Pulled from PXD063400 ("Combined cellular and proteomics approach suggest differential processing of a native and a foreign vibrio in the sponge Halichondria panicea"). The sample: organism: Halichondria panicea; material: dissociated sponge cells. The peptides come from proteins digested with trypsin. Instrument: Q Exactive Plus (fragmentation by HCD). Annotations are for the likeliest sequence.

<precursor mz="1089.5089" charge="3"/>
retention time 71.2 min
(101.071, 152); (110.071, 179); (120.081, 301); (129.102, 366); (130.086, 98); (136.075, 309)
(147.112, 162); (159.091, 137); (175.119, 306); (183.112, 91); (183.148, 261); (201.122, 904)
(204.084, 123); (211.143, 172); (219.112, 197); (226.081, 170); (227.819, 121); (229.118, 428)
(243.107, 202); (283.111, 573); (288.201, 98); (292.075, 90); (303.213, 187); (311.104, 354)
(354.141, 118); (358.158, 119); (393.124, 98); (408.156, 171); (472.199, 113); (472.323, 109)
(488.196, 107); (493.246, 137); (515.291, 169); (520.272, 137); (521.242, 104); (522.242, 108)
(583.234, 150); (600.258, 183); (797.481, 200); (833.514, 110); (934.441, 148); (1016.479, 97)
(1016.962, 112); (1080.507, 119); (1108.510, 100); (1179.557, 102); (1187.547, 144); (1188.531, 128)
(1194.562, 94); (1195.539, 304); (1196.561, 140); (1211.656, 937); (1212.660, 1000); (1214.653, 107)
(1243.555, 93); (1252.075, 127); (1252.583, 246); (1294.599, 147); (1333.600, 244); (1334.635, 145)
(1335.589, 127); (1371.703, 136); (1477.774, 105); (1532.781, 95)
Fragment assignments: 147.112: y1, 520.272: y5, 934.441: y9, 1108.510: y11, 1195.539: y12, 1294.599: y13, 1016.479: y19 2+, 1187.547: y22 2+, 1252.075: y23 2+, 1333.600: y24 2+, 229.118: b2, 358.158: b3, 472.199: b4, 600.258: b5, 1335.589: b11, 129.102: y1-H2O, 130.086: y1-NH3, 1243.555: y23-NH3 2+, 583.234: b5-NH3, 201.122: a2, 101.071: immonium Q, 110.071: immonium H, 136.075: immonium Y, 1252.583: y23 2+ iso1
Leading candidate: DIENQYETQITQIEHEVSSSGQ(deam)EVQSSAK picked at isotope +1
Conf.: 90%
PTMs: deamidation on Q22
Molecular formula: C135H213N37O57
Calculated mass: 3264.4906 Da
Precursor neutral mass: 3265.505 Da (M+1 peak)
Stretches of unproven order: D1-I2, T8-I10, Q12-E16, G21-V24, Q25-A28